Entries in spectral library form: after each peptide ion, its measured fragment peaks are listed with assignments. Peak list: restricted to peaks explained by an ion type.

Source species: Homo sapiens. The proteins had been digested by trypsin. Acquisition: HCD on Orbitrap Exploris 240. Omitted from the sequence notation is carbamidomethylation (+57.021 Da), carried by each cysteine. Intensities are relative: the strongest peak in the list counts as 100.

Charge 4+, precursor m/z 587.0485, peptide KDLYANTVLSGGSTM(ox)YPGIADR
- mz 171.0762 intensity 5 = ST-H2O internal
- mz 173.1284 intensity 11 = TV-CO internal
- mz 175.1188 intensity 33 = y1
- mz 185.1647 intensity 15 = VL-CO internal
- mz 187.0705 intensity 4 = AD internal
- mz 189.0873 intensity 5 = ST internal
- mz 201.1234 intensity 15 = TV internal
- mz 213.1590 intensity 14 = VL internal
- mz 226.1201 intensity 4 = b2-H2O
- mz 244.1305 intensity 8 = b2
- mz 273.1218 intensity 4 = y2-NH3
- mz 314.6741 intensity 39 = y6++
- mz 357.2166 intensity 4 = b3
- mz 361.1839 intensity 11 = y3
- mz 394.7037 intensity 5 = b7-H2O++
- mz 403.7065 intensity 4 = b7++
- mz 474.2662 intensity 4 = y4
- mz 520.2740 intensity 6 = b4
- mz 531.2869 intensity 29 = y5
- mz 591.3121 intensity 8 = b5
- mz 628.3412 intensity 100 = y6
- mz 688.3342 intensity 4 = b6-NH3
- mz 705.3588 intensity 6 = b6
- mz 788.3958 intensity 12 = b7-H2O
- mz 789.3887 intensity 9 = b7-NH3
- mz 791.4069 intensity 23 = y7
- mz 806.4039 intensity 16 = b7
- mz 905.4653 intensity 13 = b8
- mz 1018.5606 intensity 8 = b9
Reliability: 90%

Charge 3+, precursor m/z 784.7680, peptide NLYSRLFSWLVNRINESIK
- mz 173.1283 intensity 14 = SI-CO internal
- mz 200.1391 intensity 66 = a2
- mz 201.1233 intensity 12 = SI internal
- mz 228.1340 intensity 27 = b2
- mz 260.1972 intensity 17 = y2
- mz 347.2281 intensity 24 = y3
- mz 738.3896 intensity 10 = b12-H2O++
- mz 779.0895 intensity 37 = precursor-NH3+++
- mz 894.4820 intensity 10 = b7
- mz 895.4779 intensity 10 = b7 M+1
- mz 939.0231 intensity 12 = b15++
- mz 973.5380 intensity 29 = y8
- mz 981.5156 intensity 32 = b8
- mz 1003.5418 intensity 43 = b16++
- mz 1038.0378 intensity 29 = b17-H2O++
- mz 1038.5442 intensity 50 = b17-NH3++
- mz 1047.0502 intensity 100 = b17++
- mz 1054.5740 intensity 20 = y17-NH3++
- mz 1063.0710 intensity 13 = y17++
- mz 1063.5809 intensity 25 = y17++ M+1
- mz 1072.6154 intensity 17 = y9
- mz 1103.5922 intensity 32 = b18++
- mz 1104.0887 intensity 48 = b18++ M+1
- mz 1167.6041 intensity 21 = b9
- mz 1280.6809 intensity 16 = b10
Reliability: 99%